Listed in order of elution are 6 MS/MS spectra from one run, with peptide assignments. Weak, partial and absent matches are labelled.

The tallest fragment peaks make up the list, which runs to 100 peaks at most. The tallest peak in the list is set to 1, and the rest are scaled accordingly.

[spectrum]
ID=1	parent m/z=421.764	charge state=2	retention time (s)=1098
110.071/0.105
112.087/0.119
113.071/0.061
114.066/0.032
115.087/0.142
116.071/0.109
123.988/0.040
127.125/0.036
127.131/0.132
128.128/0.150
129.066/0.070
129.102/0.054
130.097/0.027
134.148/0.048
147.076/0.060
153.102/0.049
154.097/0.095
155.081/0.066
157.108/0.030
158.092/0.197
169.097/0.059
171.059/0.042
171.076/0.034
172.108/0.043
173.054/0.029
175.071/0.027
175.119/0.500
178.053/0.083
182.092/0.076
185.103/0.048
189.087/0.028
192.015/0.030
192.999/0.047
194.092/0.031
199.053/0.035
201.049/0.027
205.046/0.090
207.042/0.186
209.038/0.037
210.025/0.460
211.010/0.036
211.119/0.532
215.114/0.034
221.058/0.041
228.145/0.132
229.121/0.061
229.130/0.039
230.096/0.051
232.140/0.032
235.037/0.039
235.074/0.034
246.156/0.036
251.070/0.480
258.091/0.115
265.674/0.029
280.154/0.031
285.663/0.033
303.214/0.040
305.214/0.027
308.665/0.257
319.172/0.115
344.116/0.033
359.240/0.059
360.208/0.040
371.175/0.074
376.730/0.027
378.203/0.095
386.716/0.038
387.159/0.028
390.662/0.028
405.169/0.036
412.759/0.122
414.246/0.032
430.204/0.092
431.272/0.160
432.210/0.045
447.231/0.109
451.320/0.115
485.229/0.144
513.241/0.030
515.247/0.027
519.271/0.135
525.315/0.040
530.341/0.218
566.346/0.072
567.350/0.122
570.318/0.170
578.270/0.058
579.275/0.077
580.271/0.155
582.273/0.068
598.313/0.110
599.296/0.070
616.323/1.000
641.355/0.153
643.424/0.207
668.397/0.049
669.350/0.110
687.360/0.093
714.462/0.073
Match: QALVQKR
Probability: 0.99
Chemical formula: C36H67N13O10
Protein's organism: Mus musculus
Peak annotations: 112.087 = imm(R-NH3), 157.108 = y1-H2O, 158.092 = y1-NH3, 172.108 = a2, 175.119 = y1, 182.092 = b2-H2O, 265.674 = y4^2, 303.214 = y2, 412.759 = p-H2O^2, 414.246 = y3-NH3, 431.272 = y3, 530.341 = y4, 643.424 = y5, 714.462 = y6

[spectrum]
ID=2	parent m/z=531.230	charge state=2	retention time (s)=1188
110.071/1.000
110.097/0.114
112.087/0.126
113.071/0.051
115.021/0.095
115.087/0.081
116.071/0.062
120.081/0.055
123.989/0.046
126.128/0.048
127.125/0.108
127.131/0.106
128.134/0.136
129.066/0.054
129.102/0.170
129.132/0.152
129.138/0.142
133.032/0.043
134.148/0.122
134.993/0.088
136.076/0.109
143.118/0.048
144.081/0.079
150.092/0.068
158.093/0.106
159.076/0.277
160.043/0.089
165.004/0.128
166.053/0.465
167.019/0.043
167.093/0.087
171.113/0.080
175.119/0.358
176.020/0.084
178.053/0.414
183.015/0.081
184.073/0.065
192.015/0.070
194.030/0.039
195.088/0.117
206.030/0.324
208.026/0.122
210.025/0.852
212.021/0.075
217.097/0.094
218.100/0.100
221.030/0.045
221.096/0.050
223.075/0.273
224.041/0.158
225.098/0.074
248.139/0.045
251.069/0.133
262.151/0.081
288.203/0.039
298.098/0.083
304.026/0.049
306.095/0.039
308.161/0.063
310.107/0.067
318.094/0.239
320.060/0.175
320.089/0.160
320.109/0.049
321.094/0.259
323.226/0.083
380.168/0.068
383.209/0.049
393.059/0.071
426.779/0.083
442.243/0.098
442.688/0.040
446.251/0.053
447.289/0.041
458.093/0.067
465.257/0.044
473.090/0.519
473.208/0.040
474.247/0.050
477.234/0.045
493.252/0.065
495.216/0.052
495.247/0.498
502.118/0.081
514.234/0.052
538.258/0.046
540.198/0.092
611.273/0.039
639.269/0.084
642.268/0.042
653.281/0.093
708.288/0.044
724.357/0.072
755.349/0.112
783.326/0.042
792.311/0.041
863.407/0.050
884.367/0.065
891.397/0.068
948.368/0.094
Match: IGQGHC(+57.02)VSGM(+15.99)
Probability: 0.75
Alternatives: none of these (0.25)
Peak annotations: 110.071 = imm(H), 143.118 = a2, 159.076 = y2-CH4SO, 166.053 = y1, 171.113 = b2, 223.075 = y2, 310.107 = y3, 465.257 = a5, 493.252 = b5, 642.268 = y6-CH4SO, 653.281 = b6, 884.367 = y9-CH4SO, 948.368 = y9

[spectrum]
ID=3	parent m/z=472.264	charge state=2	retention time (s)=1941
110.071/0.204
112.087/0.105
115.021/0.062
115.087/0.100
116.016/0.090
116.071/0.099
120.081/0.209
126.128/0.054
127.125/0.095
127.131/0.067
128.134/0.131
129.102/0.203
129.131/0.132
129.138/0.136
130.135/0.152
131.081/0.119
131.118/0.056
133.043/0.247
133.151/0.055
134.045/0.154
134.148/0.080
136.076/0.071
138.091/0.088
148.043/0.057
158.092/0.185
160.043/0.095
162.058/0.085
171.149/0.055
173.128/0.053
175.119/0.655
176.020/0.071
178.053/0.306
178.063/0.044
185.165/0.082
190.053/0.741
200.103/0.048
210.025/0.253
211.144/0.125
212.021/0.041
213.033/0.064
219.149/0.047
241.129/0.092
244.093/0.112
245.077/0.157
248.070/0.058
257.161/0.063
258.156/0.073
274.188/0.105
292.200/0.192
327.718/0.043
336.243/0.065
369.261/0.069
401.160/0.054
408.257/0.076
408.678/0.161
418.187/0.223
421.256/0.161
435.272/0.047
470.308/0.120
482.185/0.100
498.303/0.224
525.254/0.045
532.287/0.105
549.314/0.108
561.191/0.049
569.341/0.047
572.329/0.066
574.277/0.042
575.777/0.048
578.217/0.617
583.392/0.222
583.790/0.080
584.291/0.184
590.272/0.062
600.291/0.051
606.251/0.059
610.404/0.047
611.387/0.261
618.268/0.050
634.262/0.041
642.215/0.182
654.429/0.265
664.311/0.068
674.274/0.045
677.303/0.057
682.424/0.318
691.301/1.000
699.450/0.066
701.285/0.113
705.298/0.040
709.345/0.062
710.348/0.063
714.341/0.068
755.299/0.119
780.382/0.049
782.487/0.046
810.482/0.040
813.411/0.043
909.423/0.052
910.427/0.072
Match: LVREIAQD
Probability: 0.65
Alternatives: none of these (0.35)
Peak annotations: 112.087 = imm(R-NH3), 134.045 = y1, 185.165 = a2, 244.093 = y2-H2O, 245.077 = y2-NH3, 369.261 = b3, 470.308 = a4, 498.303 = b4, 583.392 = a5, 611.387 = b5, 654.429 = a6, 682.424 = b6, 714.341 = y6-NH3, 782.487 = a7, 810.482 = b7, 813.411 = y7-NH3

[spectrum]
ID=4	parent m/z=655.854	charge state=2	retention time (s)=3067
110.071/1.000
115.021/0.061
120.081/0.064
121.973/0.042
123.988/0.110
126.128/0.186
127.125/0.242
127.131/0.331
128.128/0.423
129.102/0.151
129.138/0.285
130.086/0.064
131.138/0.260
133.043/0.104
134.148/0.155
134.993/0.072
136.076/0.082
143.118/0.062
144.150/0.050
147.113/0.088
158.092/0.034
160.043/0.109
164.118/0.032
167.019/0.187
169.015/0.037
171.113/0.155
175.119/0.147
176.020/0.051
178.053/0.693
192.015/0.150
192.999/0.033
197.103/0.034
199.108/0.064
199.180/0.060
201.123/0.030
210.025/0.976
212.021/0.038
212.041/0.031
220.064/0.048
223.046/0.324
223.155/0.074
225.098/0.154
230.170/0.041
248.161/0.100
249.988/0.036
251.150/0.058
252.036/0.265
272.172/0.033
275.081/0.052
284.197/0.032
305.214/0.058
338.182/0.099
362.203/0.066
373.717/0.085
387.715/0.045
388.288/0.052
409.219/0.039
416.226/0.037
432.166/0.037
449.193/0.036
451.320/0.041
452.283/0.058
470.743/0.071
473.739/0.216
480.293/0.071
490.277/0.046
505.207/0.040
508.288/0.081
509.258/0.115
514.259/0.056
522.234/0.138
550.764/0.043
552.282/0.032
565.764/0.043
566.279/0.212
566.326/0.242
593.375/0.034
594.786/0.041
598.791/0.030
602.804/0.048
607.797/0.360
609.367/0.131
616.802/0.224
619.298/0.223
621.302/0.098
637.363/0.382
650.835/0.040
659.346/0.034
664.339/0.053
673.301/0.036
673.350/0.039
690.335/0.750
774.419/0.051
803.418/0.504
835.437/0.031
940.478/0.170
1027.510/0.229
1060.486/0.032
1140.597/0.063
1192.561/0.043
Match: VALSHIAGLC(+57.02)NR
Probability: 0.99
Chemical formula: C55H95N19O16S
Protein's organism: Mus musculus
Peak annotations: 110.071 = imm(H), 133.043 = imm(C(cam)), 143.118 = a2, 158.092 = y1-NH3, 171.113 = b2, 175.119 = y1, 284.197 = b3, 338.182 = internal LSH, 409.219 = internal ALSH, 432.166 = y3-NH3, 449.193 = y3, 470.743 = y8^2, 480.293 = a5, 490.277 = b5-H2O, 508.288 = b5, 514.259 = y9^2, 619.298 = y5, 690.335 = y6, 803.418 = y7, 940.478 = y8, 1027.510 = y9, 1140.597 = y10

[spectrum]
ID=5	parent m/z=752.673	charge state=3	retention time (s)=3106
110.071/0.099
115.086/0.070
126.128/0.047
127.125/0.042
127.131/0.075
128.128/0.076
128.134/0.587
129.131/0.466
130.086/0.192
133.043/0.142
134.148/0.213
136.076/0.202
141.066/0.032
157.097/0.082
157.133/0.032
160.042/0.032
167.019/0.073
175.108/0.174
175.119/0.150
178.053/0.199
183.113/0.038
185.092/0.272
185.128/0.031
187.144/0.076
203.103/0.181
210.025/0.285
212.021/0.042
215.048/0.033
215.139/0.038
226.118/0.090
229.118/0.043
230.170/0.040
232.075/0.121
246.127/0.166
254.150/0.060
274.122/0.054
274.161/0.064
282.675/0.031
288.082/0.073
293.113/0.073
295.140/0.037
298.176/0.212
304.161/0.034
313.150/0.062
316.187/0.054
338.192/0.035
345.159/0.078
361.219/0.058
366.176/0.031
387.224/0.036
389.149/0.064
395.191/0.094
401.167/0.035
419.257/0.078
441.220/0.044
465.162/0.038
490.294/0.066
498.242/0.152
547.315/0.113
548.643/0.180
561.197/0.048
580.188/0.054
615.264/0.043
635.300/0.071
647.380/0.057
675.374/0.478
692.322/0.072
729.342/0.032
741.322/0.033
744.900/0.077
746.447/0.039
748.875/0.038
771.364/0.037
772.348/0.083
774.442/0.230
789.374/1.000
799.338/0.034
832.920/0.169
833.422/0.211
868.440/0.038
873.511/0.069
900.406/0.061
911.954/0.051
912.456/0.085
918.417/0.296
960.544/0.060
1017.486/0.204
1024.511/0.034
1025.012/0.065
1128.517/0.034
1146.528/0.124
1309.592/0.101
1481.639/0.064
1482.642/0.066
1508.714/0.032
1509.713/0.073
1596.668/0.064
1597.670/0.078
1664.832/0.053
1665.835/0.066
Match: TTLAC(+57.02)LN(+0.98)GDYEVEPGHGHER
Probability: 0.90
Chemical formula: C94H142N28O35S
Protein's organism: Mus musculus
Peak annotations: 110.071 = imm(H), 133.043 = imm(C(cam)), 136.076 = imm(Y), 175.108 = a2, 175.119 = y1, 185.092 = b2-H2O, 203.103 = b2, 288.082 = internal N(+0.98)GD, 298.176 = b3-H2O, 304.161 = y2, 316.187 = b3, 345.159 = internal LAC(+57.02), 387.224 = b4, 389.149 = internal C(+57.02)LN(+0.98), 395.191 = y7^2, 401.167 = internal LN(+0.98)GD, 441.220 = y3, 465.162 = internal GDYE, 498.242 = y4, 615.264 = internal PGHGHE, 635.300 = y5, 692.322 = y6, 741.322 = y13^2, 771.364 = y7-H2O, 772.348 = y7-NH3, 789.374 = y7, 900.406 = y8-H2O, 918.417 = y8, 1017.486 = y9, 1128.517 = y10-H2O, 1146.528 = y10, 1309.592 = y11, 1481.639 = y13, 1482.642 = y13 iso1, 1596.668 = y14, 1597.670 = y14 iso1

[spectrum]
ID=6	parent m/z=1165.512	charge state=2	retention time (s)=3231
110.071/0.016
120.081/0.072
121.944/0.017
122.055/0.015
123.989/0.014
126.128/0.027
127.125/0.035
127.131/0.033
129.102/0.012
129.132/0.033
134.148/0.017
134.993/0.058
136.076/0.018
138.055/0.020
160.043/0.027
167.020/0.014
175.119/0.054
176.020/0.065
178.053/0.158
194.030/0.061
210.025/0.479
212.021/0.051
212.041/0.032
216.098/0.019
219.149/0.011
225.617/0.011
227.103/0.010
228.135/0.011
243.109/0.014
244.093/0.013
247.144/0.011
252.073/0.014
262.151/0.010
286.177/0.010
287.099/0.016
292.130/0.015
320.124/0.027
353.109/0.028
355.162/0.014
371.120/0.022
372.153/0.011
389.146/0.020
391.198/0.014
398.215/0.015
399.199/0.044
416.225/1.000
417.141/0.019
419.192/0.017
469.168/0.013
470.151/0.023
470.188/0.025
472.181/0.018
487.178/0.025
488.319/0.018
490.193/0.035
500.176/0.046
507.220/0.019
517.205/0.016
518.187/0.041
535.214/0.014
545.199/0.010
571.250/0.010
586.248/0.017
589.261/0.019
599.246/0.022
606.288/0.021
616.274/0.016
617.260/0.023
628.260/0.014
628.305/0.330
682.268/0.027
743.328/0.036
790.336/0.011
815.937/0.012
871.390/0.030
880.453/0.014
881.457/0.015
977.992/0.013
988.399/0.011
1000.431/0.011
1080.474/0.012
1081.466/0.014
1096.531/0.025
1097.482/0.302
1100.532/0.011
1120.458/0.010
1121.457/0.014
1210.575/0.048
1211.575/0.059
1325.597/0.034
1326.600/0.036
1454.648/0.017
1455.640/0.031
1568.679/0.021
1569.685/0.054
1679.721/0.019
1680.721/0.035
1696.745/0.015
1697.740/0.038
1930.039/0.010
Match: TNN(+0.98)GFVQNEDIPEQDPDPGSR
Probability: 0.90
Alternatives: TN(+0.98)NGFVQNEDIPEQDPDPGSR (0.05)
Chemical formula: C96H144N28O40
Protein's organism: Mus musculus
Peak annotations (best match): 120.081 = imm(F), 175.119 = y1, 216.098 = b2, 219.149 = internal FV-CO, 227.103 = internal PE, 228.135 = internal VQ, 243.109 = internal QN, 244.093 = internal NE, 247.144 = internal FV, 262.151 = y2, 287.099 = internal NN(+0.98)G, 320.124 = internal N(+0.98)GF, 355.162 = internal PEQ, 371.120 = b4-NH3, 372.153 = internal QNE, 398.215 = y4-H2O, 399.199 = y4-NH3, 416.225 = y4, 419.192 = internal N(+0.98)GFV, 470.188 = internal PEQD, 487.178 = internal QNED, 507.220 = a5, 517.205 = b5-H2O, 518.187 = b5-NH3, 535.214 = b5, 616.274 = b6-H2O, 617.260 = b6-NH3, 628.305 = y6, 682.268 = internal PEQDPD, 743.328 = y7, 871.390 = y8, 988.399 = b9-NH3, 1000.431 = y9, 1097.482 = y10, 1120.458 = b10, 1121.457 = b10 iso1, 1210.575 = y11, 1211.575 = y11 iso1, 1325.597 = y12, 1326.600 = y12 iso1, 1454.648 = y13, 1568.679 = y14, 1569.685 = b14-H2O, 1679.721 = y15-NH3, 1680.721 = y15-NH3 iso1, 1696.745 = y15

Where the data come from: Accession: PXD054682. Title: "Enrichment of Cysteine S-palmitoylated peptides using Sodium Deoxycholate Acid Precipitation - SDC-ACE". The study's record names Acyrthosiphon pisum and Mus musculus. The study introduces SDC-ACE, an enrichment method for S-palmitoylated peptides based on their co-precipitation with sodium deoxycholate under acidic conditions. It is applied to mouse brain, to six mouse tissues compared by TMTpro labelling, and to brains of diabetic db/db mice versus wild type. Protein cleavage by trypsin. The fragmentation method was HCD.